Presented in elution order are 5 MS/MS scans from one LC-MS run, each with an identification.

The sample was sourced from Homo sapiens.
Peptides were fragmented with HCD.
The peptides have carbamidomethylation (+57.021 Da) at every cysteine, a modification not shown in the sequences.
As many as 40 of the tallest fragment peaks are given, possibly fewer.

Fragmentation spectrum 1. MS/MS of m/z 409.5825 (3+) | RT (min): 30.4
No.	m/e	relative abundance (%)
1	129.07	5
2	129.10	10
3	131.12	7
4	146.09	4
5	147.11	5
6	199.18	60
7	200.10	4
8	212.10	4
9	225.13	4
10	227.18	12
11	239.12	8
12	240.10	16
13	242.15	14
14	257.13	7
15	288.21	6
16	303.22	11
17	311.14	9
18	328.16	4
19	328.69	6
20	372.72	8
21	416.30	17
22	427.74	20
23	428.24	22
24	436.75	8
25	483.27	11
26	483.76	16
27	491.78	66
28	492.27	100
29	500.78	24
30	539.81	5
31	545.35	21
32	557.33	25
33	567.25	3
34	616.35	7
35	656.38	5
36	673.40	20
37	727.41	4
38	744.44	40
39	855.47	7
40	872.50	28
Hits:
#1 LLQQAQEIRK (prob. 99%)
Chemical formula: C53H95N17O16
Protein match: Nicotinate phosphoribosyltransferase (NAPRT, Q6XQN6)
Organism: Homo sapiens
Interpreted peaks: {"147.11": "y1", "303.22": "y2", "416.30": "y3", "545.35": "y4", "673.40": "y5", "744.44": "y6", "372.72": "y6(2+)", "872.50": "y7", "436.75": "y7(2+)", "500.78": "y8(2+)", "557.33": "y9(2+)", "227.18": "b2", "129.10": "y1-H2O", "656.38": "y5-NH3", "328.69": "y5-NH3(2+)", "727.41": "y6-NH3", "855.47": "y7-NH3", "428.24": "y7-NH3(2+)", "491.78": "y8-H2O(2+)", "492.27": "y8-NH3(2+)", "199.18": "a2", "200.10": "internal-QA", "242.15": "internal-LQ", "257.13": "internal-QQ", "328.16": "internal-QQA"}

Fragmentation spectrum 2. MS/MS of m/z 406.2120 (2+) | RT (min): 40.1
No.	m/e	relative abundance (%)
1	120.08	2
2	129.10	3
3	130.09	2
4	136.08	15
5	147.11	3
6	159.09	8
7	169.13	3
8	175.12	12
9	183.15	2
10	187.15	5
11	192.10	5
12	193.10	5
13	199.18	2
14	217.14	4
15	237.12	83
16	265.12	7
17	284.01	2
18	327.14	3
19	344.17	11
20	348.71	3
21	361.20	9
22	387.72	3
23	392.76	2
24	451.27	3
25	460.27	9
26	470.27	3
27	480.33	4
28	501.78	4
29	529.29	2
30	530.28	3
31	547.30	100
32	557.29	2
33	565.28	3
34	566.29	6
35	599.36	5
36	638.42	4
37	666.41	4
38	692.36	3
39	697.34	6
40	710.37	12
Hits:
#1 TYSVWR (prob. 99%)
Chemical formula: C38H54N10O10
Protein match: Nicotinate phosphoribosyltransferase (NAPRT, Q6XQN6)
Organism: Homo sapiens
Interpreted peaks: {"175.12": "y1", "361.20": "y2", "460.27": "y3", "547.30": "y4", "710.37": "y5", "265.12": "b2", "344.17": "y2-NH3", "529.29": "y4-H2O", "530.28": "y4-NH3", "692.36": "y5-H2O", "237.12": "a2", "136.08": "immonium Y", "159.09": "immonium W"}

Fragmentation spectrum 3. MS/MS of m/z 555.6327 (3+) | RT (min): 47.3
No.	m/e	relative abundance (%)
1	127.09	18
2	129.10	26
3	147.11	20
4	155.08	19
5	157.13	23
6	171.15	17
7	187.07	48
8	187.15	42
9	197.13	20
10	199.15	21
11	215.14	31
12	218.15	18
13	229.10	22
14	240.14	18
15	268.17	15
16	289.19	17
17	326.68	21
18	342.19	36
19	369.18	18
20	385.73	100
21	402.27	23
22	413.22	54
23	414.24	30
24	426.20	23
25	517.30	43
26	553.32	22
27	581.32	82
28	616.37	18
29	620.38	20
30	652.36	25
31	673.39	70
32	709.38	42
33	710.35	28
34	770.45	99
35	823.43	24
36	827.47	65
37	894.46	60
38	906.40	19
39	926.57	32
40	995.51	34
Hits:
#1 PMLAPAAGEGPGVDLAAK (prob. 99%)
Chemical formula: C73H121N19O23S
Protein match: Nicotinate phosphoribosyltransferase (NAPRT, Q6XQN6)
Organism: Homo sapiens
Interpreted peaks: {"147.11": "y1", "218.15": "y2", "289.19": "y3", "402.27": "y4", "517.30": "y5", "616.37": "y6", "673.39": "y7", "770.45": "y8", "385.73": "y8(2+)", "827.47": "y9", "414.24": "y9(2+)", "229.10": "b2", "342.19": "b3", "413.22": "b4", "581.32": "b6", "652.36": "b7", "709.38": "b8", "129.10": "y1-H2O", "127.09": "internal-GP-CO", "155.08": "internal-GP", "187.07": "internal-GE", "240.14": "internal-APA", "369.18": "internal-PGVD", "426.20": "internal-PAAGE"}

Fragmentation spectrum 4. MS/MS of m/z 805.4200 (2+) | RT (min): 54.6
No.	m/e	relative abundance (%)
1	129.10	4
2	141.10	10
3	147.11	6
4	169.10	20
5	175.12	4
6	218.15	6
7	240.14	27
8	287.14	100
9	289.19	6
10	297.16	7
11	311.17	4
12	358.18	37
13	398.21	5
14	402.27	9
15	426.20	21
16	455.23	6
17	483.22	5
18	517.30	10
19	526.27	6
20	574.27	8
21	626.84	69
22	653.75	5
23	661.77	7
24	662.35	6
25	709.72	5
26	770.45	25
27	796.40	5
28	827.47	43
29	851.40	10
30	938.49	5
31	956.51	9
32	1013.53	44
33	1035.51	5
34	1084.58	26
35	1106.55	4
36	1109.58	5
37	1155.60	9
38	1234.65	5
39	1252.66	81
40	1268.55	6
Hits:
#1 [+42.0106]-MLAPAAGEGPGVDLAAK (prob. 99%)
Chemical formula: C70H116N18O23S
Protein match: Nicotinate phosphoribosyltransferase (NAPRT, Q6XQN6)
Organism: Homo sapiens
Interpreted peaks: {"147.11": "y1", "218.15": "y2", "289.19": "y3", "402.27": "y4", "517.30": "y5", "770.45": "y8", "827.47": "y9", "956.51": "y10", "1013.53": "y11", "1084.58": "y12", "1155.60": "y13", "1252.66": "y14", "626.84": "y14(2+)", "662.35": "y15(2+)", "287.14": "b2", "358.18": "b3", "455.23": "b4", "526.27": "b5", "129.10": "y1-H2O", "1234.65": "y14-H2O", "141.10": "internal-AP-CO", "169.10": "internal-AP", "240.14": "internal-APA", "297.16": "internal-PAAG", "311.17": "internal-APAA", "426.20": "internal-PAAGE", "483.22": "internal-PAAGEG"}

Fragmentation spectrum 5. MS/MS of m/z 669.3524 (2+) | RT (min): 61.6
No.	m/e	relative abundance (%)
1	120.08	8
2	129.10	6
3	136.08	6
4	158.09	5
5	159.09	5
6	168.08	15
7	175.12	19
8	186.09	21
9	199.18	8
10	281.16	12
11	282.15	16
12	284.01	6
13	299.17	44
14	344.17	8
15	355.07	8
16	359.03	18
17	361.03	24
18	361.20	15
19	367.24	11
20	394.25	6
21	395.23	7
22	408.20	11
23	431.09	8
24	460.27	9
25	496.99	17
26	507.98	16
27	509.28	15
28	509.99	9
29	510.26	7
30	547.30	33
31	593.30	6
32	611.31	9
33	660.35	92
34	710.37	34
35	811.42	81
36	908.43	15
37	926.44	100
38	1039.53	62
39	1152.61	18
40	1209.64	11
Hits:
#1 QGLLDTYSVWR (prob. 99%)
Chemical formula: C61H92N16O18
Protein match: Nicotinate phosphoribosyltransferase (NAPRT, Q6XQN6)
Organism: Homo sapiens
Interpreted peaks: {"175.12": "y1", "361.20": "y2", "460.27": "y3", "547.30": "y4", "710.37": "y5", "811.42": "y6", "926.44": "y7", "1039.53": "y8", "1152.61": "y9", "1209.64": "y10", "186.09": "b2", "299.17": "b3", "344.17": "y2-NH3", "908.43": "y7-H2O", "168.08": "b2-H2O", "281.16": "b3-H2O", "282.15": "b3-NH3", "394.25": "b4-H2O", "395.23": "b4-NH3", "509.28": "b5-H2O", "510.26": "b5-NH3", "611.31": "b6-NH3", "158.09": "a2", "660.35": "parent-H2O(2+)", "136.08": "immonium Y", "159.09": "immonium W"}